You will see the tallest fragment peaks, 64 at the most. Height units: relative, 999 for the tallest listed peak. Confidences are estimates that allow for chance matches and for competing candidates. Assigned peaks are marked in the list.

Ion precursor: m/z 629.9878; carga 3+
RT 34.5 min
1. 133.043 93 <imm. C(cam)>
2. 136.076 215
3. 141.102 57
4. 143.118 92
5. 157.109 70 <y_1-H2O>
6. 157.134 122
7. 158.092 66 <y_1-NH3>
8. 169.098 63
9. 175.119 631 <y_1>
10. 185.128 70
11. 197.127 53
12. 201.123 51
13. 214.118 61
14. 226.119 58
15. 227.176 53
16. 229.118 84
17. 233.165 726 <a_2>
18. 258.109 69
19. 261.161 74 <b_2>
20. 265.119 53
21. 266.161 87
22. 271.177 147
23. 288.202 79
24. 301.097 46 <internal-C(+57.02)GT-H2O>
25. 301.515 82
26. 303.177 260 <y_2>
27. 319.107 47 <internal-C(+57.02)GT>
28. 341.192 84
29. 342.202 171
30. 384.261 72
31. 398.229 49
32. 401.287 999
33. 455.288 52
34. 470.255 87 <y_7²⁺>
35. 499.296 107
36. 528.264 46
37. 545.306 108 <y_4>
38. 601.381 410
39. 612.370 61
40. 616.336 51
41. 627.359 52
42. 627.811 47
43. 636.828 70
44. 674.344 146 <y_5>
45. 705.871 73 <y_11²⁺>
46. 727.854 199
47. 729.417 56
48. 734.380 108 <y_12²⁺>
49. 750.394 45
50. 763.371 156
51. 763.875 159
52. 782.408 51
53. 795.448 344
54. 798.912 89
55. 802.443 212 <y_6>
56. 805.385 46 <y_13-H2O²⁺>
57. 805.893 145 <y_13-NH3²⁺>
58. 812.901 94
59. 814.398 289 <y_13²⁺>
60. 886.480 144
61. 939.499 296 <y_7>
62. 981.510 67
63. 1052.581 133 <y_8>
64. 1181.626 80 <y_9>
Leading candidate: FIC(+57.02)GTQEIHKELEQR, 99%
Modifications: carbamidomethylation on C3; Chemical formula: C81H130N24O26S; Monoisotopic mass: 1886.9309 Da; Intensity explained: 42%; Cleavages seen: 11 of 14; From protein: 2-amino-3-ketobutyrate coenzyme A ligase (kbl, A0ABY6IGE9); Protein positions: 84-98; Taxon: Streptomyces peucetius; Order taken from the database: F1-I2, T5-Q6, L12-E13

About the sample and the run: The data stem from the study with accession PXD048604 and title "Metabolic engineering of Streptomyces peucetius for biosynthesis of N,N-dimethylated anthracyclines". The specimen is from Streptomyces peucetius subsp. caesius. The digest was prepared with trypsin. Fragmentation by HCD; spectra measured on Q Exactive HF.